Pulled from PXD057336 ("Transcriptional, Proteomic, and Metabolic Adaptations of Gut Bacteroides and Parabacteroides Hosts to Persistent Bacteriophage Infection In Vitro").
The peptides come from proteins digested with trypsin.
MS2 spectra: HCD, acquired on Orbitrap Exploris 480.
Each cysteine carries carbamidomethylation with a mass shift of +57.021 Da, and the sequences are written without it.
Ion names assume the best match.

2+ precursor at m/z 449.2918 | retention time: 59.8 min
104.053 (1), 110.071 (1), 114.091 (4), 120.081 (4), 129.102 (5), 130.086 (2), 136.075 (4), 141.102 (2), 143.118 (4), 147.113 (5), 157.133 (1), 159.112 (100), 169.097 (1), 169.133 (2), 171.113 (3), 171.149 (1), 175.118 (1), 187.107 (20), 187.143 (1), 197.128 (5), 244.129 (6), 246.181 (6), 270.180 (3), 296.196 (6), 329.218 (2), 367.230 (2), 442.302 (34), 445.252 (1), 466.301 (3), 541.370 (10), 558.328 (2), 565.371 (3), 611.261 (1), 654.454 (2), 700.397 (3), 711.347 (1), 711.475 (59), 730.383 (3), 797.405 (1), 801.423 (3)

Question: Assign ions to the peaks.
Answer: {"147.113": "y1", "246.181": "y2", "442.302": "y4", "541.370": "y5", "654.454": "y6", "711.475": "y7", "187.107": "b2", "244.129": "b3", "129.102": "y1-H2O", "130.086": "y1-NH3", "169.097": "b2-H2O", "159.112": "a2", "143.118": "int GI-CO", "169.133": "int VP-CO", "171.113": "int GI", "197.128": "int VP", "270.180": "int VGI", "296.196": "int VPV", "367.230": "int GIVP"}

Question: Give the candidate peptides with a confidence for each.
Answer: SVGIVPVVK - confident

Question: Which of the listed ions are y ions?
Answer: y1, y2, y4, y5, y6 and y7.

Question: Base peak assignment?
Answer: mz=159.112; ion=a2; description=the first 2 residues (SV), charge 1+, minus CO